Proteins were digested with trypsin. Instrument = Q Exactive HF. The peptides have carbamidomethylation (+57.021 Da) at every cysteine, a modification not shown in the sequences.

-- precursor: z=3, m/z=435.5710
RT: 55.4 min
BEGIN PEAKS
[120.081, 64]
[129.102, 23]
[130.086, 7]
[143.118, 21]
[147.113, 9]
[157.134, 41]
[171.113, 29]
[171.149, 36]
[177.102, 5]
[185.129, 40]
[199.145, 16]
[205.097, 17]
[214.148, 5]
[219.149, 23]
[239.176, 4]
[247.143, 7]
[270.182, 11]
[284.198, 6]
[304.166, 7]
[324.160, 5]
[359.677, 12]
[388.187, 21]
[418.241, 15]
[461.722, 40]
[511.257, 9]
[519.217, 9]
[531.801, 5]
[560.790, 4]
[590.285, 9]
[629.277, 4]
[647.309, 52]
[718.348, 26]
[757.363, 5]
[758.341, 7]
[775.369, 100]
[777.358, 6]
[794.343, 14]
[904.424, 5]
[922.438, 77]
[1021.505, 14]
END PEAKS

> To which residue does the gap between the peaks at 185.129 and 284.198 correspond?
The residue matching the gap of 99.069 is valine (V), residue mass 99.068.

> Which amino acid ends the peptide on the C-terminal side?
The residue is lysine (K).

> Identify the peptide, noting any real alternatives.
  IAVVFGAGGDRDK (prob. 99%)

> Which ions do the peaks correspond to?
147.11 y1, 418.24 y3, 590.29 y5, 647.31 y6, 324.16 y6^2, 718.35 y7, 359.68 y7^2, 775.37 y8, 388.19 y8^2, 922.44 y9, 461.72 y9^2, 1021.51 y10, 511.26 y10^2, 560.79 y11^2, 185.13 b2, 284.20 b3, 129.10 y1-H2O, 130.09 y1-NH3, 757.36 y8-H2O, 758.34 y8-NH3, 904.42 y9-H2O, 157.13 a2, 143.12 internal-AV-CO, 171.11 internal-AV, 171.15 internal-VV-CO, 177.10 internal-FG-CO, 199.15 internal-VV, 205.10 internal-FG, 219.15 internal-VF-CO, 247.14 internal-VF, 270.18 internal-AVV, 304.17 internal-VFG, 120.08 immonium F